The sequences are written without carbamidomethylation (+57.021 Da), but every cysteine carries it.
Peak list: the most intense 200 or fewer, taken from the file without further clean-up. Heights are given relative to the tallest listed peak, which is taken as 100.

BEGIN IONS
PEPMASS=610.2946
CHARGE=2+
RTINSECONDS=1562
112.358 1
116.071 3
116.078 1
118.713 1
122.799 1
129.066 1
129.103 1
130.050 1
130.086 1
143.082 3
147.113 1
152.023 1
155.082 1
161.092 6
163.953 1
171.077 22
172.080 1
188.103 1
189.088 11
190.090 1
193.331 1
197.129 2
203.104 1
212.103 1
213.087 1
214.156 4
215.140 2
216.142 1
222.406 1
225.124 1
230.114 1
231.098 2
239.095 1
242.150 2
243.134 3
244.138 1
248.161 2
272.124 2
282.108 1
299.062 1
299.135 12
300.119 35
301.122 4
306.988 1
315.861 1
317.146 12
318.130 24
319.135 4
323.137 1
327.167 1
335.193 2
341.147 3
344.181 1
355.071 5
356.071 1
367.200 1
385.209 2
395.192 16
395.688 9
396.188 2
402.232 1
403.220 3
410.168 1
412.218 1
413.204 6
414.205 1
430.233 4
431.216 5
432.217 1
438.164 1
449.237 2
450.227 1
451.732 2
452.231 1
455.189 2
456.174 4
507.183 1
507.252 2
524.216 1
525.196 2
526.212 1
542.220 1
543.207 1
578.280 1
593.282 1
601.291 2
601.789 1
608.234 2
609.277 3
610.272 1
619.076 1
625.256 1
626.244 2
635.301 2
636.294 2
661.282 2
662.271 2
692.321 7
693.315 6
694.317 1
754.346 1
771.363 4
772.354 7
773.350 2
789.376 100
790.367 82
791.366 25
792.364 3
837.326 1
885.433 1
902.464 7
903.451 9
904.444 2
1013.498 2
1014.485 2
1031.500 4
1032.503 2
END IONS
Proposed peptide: STQ[+0.9840]LPGGENSTK [0.99]
Formula: C49H82N14O22
Explained intensity: 57%
Protein: ATPase PAAT (PAAT, Q9H8K7)
Position in protein: 279-290
Precursor neutral mass: 1218.575 Da
Stretches of unproven order: S1-T2
Assigned peaks: 147.11: y1; 248.16: y2; 335.19: y3; 449.24: y4; 578.28: y5; 635.30: y6; 692.32: y7; 789.38: y8; 395.19: y8^2; 902.46: y9; 451.73: y9^2; 1031.50: y10; 189.09: b2; 318.13: b3; 431.22: b4; 771.36: b8; 129.10: y1-18; 130.09: y1-17; 772.35: y8-17; 885.43: y9-17; 1013.50: y10-18; 1014.49: y10-17; 507.25: y10-18^2; 171.08: b2-18; 300.12: b3-18; 413.20: b4-18; 161.09: a2; 403.22: a4; 601.29: precursor-18^2; 155.08: PG internal; 203.10: TQ[+0.9840]-28 internal; 212.10: PGG internal; 213.09: TQ[+0.9840]-18 internal; 215.14: Q[+0.9840]L-28 internal; 231.10: TQ[+0.9840] internal; 243.13: Q[+0.9840]L internal; 341.15: PGGE internal; 344.18: TQ[+0.9840]L internal; 455.19: PGGEN internal; 542.22: PGGENS internal; 172.08: b2-18 M+1; 190.09: b2 M+1; 216.14: Q[+0.9840]L-28 internal M+1; 244.14: Q[+0.9840]L internal M+1; 301.12: b3-18 M+1; 319.14: b3 M+1; 414.21: b4-18 M+1; 432.22: b4 M+1; 452.23: y9^2 M+1; 601.79: precursor-18^2 M+1; 1032.50: y10 M+1

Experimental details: Sample: Homo sapiens. The protease here was trypsin. Ions fragmented via HCD.